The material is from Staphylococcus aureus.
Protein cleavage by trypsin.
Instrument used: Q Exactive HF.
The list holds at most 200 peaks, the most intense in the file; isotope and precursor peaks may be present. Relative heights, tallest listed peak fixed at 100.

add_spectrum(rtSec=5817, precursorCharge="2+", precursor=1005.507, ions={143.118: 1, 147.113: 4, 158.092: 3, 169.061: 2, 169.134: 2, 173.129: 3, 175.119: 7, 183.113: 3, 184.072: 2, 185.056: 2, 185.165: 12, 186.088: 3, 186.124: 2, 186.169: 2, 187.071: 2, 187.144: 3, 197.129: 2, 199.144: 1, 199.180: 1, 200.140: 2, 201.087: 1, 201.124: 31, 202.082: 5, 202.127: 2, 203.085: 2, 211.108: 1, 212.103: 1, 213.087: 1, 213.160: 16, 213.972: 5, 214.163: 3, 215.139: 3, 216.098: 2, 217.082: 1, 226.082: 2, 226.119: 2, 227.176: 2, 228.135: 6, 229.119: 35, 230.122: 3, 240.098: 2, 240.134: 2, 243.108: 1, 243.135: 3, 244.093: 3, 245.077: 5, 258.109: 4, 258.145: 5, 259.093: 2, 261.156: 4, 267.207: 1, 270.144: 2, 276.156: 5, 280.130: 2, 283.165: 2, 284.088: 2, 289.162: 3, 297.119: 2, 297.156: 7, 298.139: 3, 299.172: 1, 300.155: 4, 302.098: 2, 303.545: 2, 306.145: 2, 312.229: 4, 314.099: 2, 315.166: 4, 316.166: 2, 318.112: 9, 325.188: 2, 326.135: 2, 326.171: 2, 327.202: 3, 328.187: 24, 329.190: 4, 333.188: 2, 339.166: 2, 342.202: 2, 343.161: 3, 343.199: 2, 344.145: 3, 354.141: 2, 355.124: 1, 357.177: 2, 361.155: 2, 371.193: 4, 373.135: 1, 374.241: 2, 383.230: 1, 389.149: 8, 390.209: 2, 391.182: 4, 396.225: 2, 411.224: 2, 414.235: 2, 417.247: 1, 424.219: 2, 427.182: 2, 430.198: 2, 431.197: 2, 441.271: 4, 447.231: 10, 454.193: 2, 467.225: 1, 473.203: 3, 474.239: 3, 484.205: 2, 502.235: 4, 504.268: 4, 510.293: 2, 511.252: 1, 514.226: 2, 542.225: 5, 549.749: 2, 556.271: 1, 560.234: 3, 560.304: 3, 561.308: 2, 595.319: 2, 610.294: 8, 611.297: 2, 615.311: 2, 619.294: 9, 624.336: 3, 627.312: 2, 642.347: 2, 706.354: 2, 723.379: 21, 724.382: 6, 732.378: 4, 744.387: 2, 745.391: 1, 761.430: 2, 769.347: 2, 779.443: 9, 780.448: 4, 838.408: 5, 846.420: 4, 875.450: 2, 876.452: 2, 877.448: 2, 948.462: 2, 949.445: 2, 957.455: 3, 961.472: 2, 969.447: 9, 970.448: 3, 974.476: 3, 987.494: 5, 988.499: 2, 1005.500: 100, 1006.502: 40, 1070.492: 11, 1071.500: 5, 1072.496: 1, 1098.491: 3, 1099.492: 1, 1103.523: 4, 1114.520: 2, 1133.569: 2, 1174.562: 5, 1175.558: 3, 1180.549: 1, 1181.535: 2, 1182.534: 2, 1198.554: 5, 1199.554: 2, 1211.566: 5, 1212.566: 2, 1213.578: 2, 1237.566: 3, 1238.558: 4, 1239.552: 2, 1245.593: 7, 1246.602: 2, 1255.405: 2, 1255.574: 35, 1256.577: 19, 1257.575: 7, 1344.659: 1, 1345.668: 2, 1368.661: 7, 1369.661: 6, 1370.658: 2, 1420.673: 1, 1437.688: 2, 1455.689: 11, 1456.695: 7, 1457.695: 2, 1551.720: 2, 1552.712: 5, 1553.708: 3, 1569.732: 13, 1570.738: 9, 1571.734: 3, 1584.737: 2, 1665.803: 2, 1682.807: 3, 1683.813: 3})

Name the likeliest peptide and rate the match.
DIVINSIGQTMDLYGTNR
Certainty: 0.99

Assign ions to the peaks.
y1-NH3 158.092, y1 175.119, int(NS-H2O) 184.072, int(IV-CO) 185.165, int(GQ) 186.088, int(IV-CO) 13C 186.169, int(IN-CO) 200.140, a2 201.124, int(NS) 202.082, a2 13C 202.127, b2-H2O 211.108, int(IV) 213.160, int(IV) 13C 214.163, int(TN) 216.098, int(IN) 228.135, b2 229.119, b2 13C 230.122, int(SIG-H2O) 240.134, int(SIG) 258.145, y2 289.162, int(INS-H2O) 297.156, int(IGQ) 299.172, int(INS) 315.166, int(VIN) 327.202, b3 328.187, b3 13C 329.190, int(QTM) 361.155, y3 390.209, int(VINS) 414.235, b4 441.271, y4 447.231, y5 610.294, y5 13C 611.297, b6-H2O 624.336, b6 642.347, y6-NH3 706.354, y6 723.379, y6 13C 724.382, y7 838.408, y8 969.447, y8 13C 970.448, prec++ 1005.500, y9 1070.492, y9 13C 1071.500, y9 13C2 1072.496, y10-H2O 1180.549, y10-NH3 1181.535, y10-NH3 13C 1182.534, y10 1198.554, y10 13C 1199.554, y11-H2O 1237.566, y11-NH3 1238.558, y11-NH3 13C 1239.552, y11 1255.574, y11 13C 1256.577, y11 13C2 1257.575, y12 1368.661, y12 13C 1369.661, y12 13C2 1370.658, y13-H2O 1437.688, y13 1455.689, y13 13C 1456.695, y13 13C2 1457.695, y14-H2O 1551.720, y14-NH3 1552.712, y14-NH3 13C 1553.708, y14 1569.732, y14 13C 1570.738, y14 13C2 1571.734, y15-NH3 1665.803, y15 1682.807, y15 13C 1683.813
Likely also present: MADAILEGQQGVSDEEVAAEQNIDLDEK [z=3] - y1 147.113, b2 203.085, y2 276.156, b3 318.112, b4 389.149, y3 391.182, b5 502.235, y4 504.268, y5 619.294, y6 732.378, y7 846.420, y8 974.476, y9 1103.523, b11 1114.520, y10 1174.562, y11 1245.593, y12 1344.659